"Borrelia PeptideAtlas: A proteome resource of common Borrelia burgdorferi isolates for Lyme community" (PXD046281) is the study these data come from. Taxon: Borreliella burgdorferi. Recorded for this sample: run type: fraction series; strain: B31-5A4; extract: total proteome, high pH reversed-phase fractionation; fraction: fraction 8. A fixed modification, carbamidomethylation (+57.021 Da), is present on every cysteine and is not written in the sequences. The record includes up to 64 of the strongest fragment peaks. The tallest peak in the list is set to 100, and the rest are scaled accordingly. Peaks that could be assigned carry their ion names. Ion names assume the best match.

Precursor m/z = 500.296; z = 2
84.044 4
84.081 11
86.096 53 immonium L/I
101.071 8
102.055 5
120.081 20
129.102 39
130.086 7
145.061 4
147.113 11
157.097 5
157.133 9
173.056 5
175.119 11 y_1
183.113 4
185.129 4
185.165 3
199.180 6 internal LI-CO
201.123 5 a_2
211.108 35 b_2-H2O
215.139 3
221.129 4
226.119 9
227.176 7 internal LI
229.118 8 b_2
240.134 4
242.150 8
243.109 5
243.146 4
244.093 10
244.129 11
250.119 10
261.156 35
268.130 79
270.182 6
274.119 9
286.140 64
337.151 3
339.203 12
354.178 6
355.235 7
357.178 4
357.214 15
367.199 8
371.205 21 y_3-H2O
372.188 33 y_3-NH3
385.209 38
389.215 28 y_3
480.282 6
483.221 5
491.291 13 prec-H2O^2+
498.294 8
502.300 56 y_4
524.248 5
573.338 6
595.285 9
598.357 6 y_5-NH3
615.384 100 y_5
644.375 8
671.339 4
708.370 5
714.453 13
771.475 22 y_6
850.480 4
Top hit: N[+0.9840]LRLIVN[+0.9840]R [strong, 90%]
Mods: deamidation on N1 and deamidation on N7
Elemental formula: C43H78N14O13
Calculated monoisotopic mass: 998.5873 Da